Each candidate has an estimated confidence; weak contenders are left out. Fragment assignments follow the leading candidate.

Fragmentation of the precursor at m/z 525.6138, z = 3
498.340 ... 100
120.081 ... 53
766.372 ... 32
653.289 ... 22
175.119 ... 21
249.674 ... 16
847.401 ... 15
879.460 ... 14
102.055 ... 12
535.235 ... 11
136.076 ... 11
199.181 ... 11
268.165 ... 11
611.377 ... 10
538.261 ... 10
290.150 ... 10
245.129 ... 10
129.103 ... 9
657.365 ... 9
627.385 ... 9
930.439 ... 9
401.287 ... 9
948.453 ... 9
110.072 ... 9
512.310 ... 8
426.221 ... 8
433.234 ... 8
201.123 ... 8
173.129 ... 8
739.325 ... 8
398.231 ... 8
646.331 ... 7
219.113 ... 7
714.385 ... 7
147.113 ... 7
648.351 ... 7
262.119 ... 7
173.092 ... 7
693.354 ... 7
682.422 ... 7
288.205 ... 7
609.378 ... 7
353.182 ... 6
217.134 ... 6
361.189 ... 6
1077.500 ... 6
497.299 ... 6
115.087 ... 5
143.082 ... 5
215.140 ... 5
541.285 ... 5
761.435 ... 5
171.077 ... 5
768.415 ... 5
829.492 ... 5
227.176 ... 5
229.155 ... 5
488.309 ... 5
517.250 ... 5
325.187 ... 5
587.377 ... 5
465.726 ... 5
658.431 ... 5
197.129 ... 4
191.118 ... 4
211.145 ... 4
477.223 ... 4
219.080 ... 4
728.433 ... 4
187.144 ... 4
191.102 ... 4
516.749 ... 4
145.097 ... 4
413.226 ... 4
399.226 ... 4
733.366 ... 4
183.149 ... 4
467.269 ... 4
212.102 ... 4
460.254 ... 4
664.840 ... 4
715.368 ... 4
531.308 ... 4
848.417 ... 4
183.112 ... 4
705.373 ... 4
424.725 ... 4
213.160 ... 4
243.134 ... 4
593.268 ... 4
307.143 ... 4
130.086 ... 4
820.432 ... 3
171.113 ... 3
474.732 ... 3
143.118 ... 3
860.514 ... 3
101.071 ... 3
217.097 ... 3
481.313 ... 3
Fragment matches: 175.119 (y1 +R); 288.205 (y2 +L); 401.287 (y3 +L); 498.340 (y4 +P); 249.674 (y4²⁺); 627.385 (y5 +E); 728.433 (y6 +T); 657.365 (y11²⁺); 714.385 (y12²⁺ +N); 262.119 (b2 +FN); 531.308 (b4 +LR); 646.331 (b5 +D); 733.366 (b6 +S); 847.401 (b7 +N); 948.453 (b8 +T); 474.732 (b8²⁺); 1077.500 (b9 +E); 481.313 (y4-NH3); 609.378 (y5-H2O); 413.226 (y7-NH3²⁺); 648.351 (y11-H2O²⁺); 705.373 (y12-H2O²⁺); 930.439 (b8-H2O); 465.726 (b8-H2O²⁺); 183.149 (int PL-CO); 199.181 (int LL-CO); 211.145 (int PL); 227.176 (int LL); 102.055 (Imm-E); 120.081 (Imm-F)
Peptide candidates:
1) FNLRDSNTEPLLR [almost certain]
Modifications: none; Molecular formula: C68H111N21O22; Precursor error: -1.1 ppm; Explained intensity: 45%; Backbone bonds with an ion: 11 of 12; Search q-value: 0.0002; From protein: Phosphomannomutase (rfbB, Q06951); Residues: 423-435; Taxon: Vibrio cholerae; Neutral mass: 1573.820 Da

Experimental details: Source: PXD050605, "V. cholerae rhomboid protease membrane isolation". This one is from Vibrio cholerae O1 biovar El Tor str. N16961. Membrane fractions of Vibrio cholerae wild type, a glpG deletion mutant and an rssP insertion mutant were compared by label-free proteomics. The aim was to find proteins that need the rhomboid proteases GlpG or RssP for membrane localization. Sample details: strain: N16961; material: membrane fraction; fraction: gel band 10. The proteins were cleaved with trypsin. Analysis was carried out on Orbitrap Fusion Lumos.